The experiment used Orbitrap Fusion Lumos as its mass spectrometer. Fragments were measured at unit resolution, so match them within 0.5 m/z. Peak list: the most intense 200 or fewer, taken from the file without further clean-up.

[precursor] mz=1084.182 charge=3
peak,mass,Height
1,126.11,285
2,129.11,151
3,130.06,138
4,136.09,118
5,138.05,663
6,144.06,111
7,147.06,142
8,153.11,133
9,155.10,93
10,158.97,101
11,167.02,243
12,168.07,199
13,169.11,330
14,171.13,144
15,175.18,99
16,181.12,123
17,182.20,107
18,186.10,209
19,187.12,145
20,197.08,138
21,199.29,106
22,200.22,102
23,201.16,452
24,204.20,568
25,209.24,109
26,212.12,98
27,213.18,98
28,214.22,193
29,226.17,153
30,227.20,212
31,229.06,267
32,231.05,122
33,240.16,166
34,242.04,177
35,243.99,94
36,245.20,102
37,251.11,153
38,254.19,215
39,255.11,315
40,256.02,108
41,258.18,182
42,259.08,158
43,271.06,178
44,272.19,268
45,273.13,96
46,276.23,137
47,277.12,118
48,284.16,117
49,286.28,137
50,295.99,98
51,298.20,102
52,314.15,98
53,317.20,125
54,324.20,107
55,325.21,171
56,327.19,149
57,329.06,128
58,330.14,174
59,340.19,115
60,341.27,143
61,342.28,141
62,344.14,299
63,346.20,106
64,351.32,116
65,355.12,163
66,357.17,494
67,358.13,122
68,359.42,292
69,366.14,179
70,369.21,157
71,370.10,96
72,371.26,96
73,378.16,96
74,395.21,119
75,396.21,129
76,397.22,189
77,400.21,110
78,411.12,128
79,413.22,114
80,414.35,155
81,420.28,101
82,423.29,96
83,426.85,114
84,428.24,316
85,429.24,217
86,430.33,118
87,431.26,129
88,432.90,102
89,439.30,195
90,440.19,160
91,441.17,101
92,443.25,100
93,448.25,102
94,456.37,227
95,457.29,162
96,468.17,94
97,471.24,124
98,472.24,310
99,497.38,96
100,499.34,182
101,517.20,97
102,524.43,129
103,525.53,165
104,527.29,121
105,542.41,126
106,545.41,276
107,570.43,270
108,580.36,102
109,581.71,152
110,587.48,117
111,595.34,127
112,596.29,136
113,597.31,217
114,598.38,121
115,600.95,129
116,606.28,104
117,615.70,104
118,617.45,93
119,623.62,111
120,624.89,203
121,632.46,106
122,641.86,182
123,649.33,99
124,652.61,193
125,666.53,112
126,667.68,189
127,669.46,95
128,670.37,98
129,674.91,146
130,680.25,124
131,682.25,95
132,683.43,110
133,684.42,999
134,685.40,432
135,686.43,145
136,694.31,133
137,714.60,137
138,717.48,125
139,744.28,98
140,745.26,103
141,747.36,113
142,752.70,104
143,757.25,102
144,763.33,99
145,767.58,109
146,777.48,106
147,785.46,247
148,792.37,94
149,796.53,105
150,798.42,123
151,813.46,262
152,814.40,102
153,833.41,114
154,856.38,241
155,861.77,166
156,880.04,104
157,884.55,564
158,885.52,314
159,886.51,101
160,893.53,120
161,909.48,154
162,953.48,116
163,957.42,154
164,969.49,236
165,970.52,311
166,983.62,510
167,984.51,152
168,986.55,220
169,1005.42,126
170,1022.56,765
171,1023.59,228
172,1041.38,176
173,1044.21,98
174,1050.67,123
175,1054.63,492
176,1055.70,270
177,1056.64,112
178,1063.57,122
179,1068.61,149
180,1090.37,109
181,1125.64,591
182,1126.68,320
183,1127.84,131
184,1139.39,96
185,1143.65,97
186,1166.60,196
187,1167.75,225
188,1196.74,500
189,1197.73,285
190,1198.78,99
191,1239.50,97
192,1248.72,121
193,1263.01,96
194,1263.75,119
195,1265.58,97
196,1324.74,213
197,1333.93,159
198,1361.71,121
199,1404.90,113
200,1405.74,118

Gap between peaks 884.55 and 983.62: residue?
The gap amounts to 99.07; the matching residue is valine (V) at residue mass 99.07.

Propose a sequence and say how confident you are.
LGAEEERPGT[+79.9663]PELAPAPMQAAAVAEPMPSPR
Chance of being right: 99%

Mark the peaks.
684.42  y6
1022.56  b10-H3PO4
1125.64  y11
884.55  y8
983.62  y9
1196.74  y12
1054.63  y10
685.40  y6 M+1
1126.68  y11 M+1
885.52  y8 M+1
1197.73  y12 M+1
1055.70  y10 M+1
272.19  y2
813.46  y7
785.46  b7
1023.59  b10-H3PO4 M+1
456.37  y4
1324.74  y13
214.22  a3
984.51  y9 M+1
171.13  b2
1063.57  b20++
1248.72  b12-H3PO4
587.48  y5
814.40  y7 M+1
175.18  y1
371.26  b4

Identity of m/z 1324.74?
The peak at m/z 1324.74 comes from y13, that is, the last 13 residues (QAAAVAEPMPSPR), charge 1+.